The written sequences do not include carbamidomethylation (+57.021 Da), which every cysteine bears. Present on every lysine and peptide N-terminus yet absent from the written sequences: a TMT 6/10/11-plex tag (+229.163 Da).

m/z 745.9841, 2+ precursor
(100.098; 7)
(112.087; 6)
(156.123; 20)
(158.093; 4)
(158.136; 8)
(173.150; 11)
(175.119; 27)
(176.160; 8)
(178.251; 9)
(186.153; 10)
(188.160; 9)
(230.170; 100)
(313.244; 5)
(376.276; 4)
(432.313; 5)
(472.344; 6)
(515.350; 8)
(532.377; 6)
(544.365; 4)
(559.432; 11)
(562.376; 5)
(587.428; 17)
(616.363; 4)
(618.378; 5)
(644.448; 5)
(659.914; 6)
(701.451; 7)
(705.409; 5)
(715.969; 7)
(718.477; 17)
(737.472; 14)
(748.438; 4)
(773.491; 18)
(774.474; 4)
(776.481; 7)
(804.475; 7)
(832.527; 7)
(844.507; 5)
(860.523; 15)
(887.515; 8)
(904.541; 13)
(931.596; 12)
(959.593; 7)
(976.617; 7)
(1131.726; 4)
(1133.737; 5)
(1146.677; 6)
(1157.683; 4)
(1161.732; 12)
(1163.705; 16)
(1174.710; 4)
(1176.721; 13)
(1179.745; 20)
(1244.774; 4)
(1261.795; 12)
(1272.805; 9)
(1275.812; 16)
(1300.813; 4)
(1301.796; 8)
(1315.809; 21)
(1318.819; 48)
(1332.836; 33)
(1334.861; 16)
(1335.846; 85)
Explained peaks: 175.119: y1 +R, 532.377: y2 +K, 718.477: y4 +SV, 904.541: y6 +GE, 587.428: b1 +K, 644.448: b2 +G, 773.491: b3 +E, 860.523: b4 +S, 959.593: b5 +V, 158.093: y1-NH3, 515.350: y2-NH3, 701.451: y4-NH3, 887.515: y6-NH3, 559.432: a1, 832.527: a4, 931.596: a5, 737.472: parent-NH3 2+, 544.365: int(SVK), 112.087: immonium R-NH3, 230.170: tag ion
Peptide call: KGESVKR
Estimated confidence: 0.99
Lower-ranked matches: n/a
Modified residues: only the fixed ones
Elemental formula: C57[13C]12H122N15[15N]3O17
Precursor mass error: -0.8 ppm
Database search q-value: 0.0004
Organism: Homo sapiens
Precursor neutral mass: 1489.954 Da

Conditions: Taxon: Homo sapiens. Sample details: material: secretome (cell culture supernatant). Digestion: trypsin. Measurements were performed with Q Exactive as the instrument.